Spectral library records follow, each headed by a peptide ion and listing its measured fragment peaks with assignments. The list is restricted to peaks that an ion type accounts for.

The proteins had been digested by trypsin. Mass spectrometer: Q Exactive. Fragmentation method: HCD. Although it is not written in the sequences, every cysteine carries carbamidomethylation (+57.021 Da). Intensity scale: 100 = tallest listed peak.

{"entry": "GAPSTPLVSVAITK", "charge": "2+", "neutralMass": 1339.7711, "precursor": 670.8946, "mzs": [101.072, 129.103, 130.087, 147.113, 226.119, 248.161, 432.284, 464.298, 505.818, 618.382, 717.451, 927.588, 1115.670], "intensities": [78, 76, 25, 52, 16, 31, 29, 24, 25, 42, 37, 100, 23], "assignment": ["a2", "y1-H2O", "y1-NH3", "y1", "b3", "y2", "y4", "y9^2+", "y10-H2O^2+", "y6", "y7", "y9", "y11"]}
Est. probability: 99%

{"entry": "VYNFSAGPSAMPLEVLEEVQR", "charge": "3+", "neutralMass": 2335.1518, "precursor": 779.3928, "mzs": [175.119, 183.150, 185.165, 201.124, 211.144, 213.161, 215.139, 226.119, 228.135, 229.119, 235.144, 243.135, 256.130, 262.119, 263.139, 278.114, 286.152, 303.178, 340.187, 372.177, 377.182, 402.247, 439.257, 524.251, 531.290, 660.332, 664.310, 773.417, 872.485, 976.459, 983.512, 1001.529, 1114.610, 1211.665, 1342.709, 1343.709], "intensities": [44, 44, 10, 23, 37, 10, 17, 8, 8, 11, 17, 21, 8, 9, 19, 13, 8, 11, 42, 7, 19, 24, 10, 8, 33, 54, 8, 72, 54, 7, 15, 61, 30, 100, 7, 8], "assignment": ["y1", "internal PL-CO", "internal VL-CO", "internal EV-CO", "internal PL", "internal VL", "internal LE-CO", "internal AGP", "internal VQ", "internal EV", "a2", "internal LE", "internal PSA", "internal NF", "b2", "internal YN", "y2-NH3", "y2", "internal PLE", "internal LEE", "b3", "y3", "internal PLEV", "b4", "y4", "y5", "b6-H2O", "y6", "y7", "b10-H2O", "y8-H2O", "y8", "y9", "y10", "y11", "y11 M+1"]}
Est. probability: 99%

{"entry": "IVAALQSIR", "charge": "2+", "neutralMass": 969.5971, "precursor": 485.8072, "mzs": [72.082, 84.045, 86.097, 101.071, 112.087, 115.087, 143.082, 143.118, 157.134, 158.093, 171.113, 173.129, 175.119, 185.129, 185.165, 201.124, 213.160, 242.150, 256.165, 284.197, 288.203, 358.208, 375.236, 503.294, 616.379, 687.415, 758.452, 857.521], "intensities": [26, 3, 100, 4, 2, 2, 2, 3, 2, 3, 4, 5, 14, 2, 56, 3, 20, 6, 3, 6, 2, 2, 5, 8, 8, 14, 59, 7], "assignment": ["immonium V", "immonium Q-NH3", "immonium L/I", "immonium Q", "immonium R-NH3", "internal AA-CO", "internal AA", "internal VA-CO", "internal AL-CO", "y1-NH3", "internal VA", "internal SI-CO", "y1", "internal AL", "a2", "internal SI", "b2", "internal LQ", "internal AAL", "b3", "y2", "y3-NH3", "y3", "y4", "y5", "y6", "y7", "y8"]}
Est. probability: 99%

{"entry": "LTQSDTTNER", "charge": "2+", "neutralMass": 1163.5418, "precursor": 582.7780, "mzs": [84.045, 86.097, 88.040, 101.072, 102.055, 112.088, 175.119, 187.144, 197.129, 215.139, 216.098, 230.113, 304.162, 401.179, 418.205, 466.708, 519.254, 620.301, 735.324, 804.348, 822.358, 932.407, 933.391, 950.417, 1051.461], "intensities": [52, 100, 13, 93, 13, 10, 50, 39, 27, 22, 11, 22, 8, 16, 19, 38, 23, 56, 30, 11, 94, 10, 22, 20, 9], "assignment": ["immonium E-H2O", "immonium L/I", "immonium D", "immonium Q", "immonium E", "immonium R-NH3", "y1", "a2", "b2-H2O", "b2", "internal QS", "internal TQ", "y2", "y3-NH3", "y3", "y8-H2O^2+", "y4", "y5", "y6", "y7-H2O", "y7", "y8-H2O", "y8-NH3", "y8", "y9"]}
Est. probability: 99%

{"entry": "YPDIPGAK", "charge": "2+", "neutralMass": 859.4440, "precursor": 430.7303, "mzs": [70.066, 84.081, 86.097, 88.040, 127.087, 129.103, 130.087, 136.076, 147.113, 155.082, 185.092, 200.139, 201.124, 213.087, 218.150, 226.119, 233.129, 261.124, 275.171, 326.171, 349.198, 354.214, 372.225, 485.309, 600.336, 697.388], "intensities": [80, 35, 90, 3, 3, 50, 16, 100, 22, 4, 6, 3, 4, 24, 8, 10, 8, 3, 5, 6, 30, 3, 63, 11, 14, 5], "assignment": ["immonium P", "immonium K-NH3", "immonium L/I", "immonium D", "internal PG-CO", "y1-H2O", "y1-NH3", "immonium Y", "y1", "internal PG", "internal PD-CO", "y2-H2O", "y2-NH3", "internal PD", "y2", "internal PGA", "a2", "b2", "y3", "internal PDI", "y7^2+", "y4-H2O", "y4", "y5", "y6", "y7"]}
Est. probability: 99%

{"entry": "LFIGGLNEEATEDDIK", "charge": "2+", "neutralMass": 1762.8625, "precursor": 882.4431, "mzs": [129.103, 130.087, 143.118, 147.113, 171.113, 226.082, 228.135, 233.165, 244.093, 260.197, 261.160, 318.181, 341.219, 375.202, 375.224, 444.173, 460.292, 461.151, 488.287, 720.341, 791.379, 902.409, 920.420, 1049.467, 1163.508, 1333.610, 1390.635, 1503.728], "intensities": [19, 11, 7, 26, 10, 6, 24, 100, 13, 25, 67, 6, 8, 6, 9, 6, 8, 7, 6, 24, 27, 6, 21, 16, 24, 9, 35, 9], "assignment": ["y1-H2O", "y1-NH3", "internal IG-CO", "y1", "internal IG", "internal NE-H2O", "internal LN", "a2", "internal NE", "y2", "b2", "internal FIG", "internal IGGL", "internal FIGG", "y3", "internal NEEA", "a5", "internal TEDD", "b5", "y6", "y7", "y8-H2O", "y8", "y9", "y10", "y12", "y13", "y14"]}
Est. probability: 99%